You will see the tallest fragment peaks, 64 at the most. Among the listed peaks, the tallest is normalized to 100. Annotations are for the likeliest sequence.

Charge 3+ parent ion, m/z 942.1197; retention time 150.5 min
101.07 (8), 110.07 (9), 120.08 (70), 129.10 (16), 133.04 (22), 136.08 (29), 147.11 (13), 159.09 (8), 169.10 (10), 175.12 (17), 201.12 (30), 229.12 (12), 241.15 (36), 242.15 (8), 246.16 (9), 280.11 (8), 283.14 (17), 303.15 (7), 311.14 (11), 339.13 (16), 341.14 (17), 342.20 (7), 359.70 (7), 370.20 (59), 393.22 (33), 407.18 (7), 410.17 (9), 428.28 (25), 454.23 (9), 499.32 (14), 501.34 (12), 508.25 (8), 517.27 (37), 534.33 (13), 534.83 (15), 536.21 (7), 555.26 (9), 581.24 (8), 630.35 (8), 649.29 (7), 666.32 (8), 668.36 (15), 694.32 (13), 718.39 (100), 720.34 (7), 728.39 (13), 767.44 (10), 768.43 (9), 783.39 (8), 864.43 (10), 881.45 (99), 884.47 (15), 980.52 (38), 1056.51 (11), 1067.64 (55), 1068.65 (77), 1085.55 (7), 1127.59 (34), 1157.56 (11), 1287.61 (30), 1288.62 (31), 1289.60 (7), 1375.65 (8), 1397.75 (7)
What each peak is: 718.39 y(6); 881.45 y(7); 120.08 imm. F; 980.52 y(8); 1127.59 y(9); 393.22 y(3); 1288.62 y(10)+i; 201.12 internal-SL; 1287.61 y(10); 136.08 imm. Y; 133.04 imm. C(cam); 175.12 y(1); 339.13 b(2); 694.32 b(6); 229.12 internal-LD; 311.14 a(2); 864.43 y(7)-NH3; 246.16 y(2); 410.17 b(3); 508.25 y(4); 581.24 b(5); 666.32 a(6); 407.18 internal-C[Carbamidomethyl]FV; 359.70 y(6)²⁺
Peptide call: [Formyl]-YFAGNLASGGAAGATSLC[Carbamidomethyl]FVYPLDFAR
Est. probability: 0.75
Not ruled out: something unlisted - 0.25

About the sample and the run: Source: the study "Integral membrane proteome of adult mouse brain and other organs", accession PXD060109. Sample from Mus musculus. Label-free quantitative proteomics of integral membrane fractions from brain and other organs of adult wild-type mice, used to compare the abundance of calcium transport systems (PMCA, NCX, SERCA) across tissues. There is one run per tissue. Conditions of this sample: genotype: wild type; material: heart; extract: integral membrane fraction (carbonate-extracted); time: adult. The peptides result from digestion with trypsin.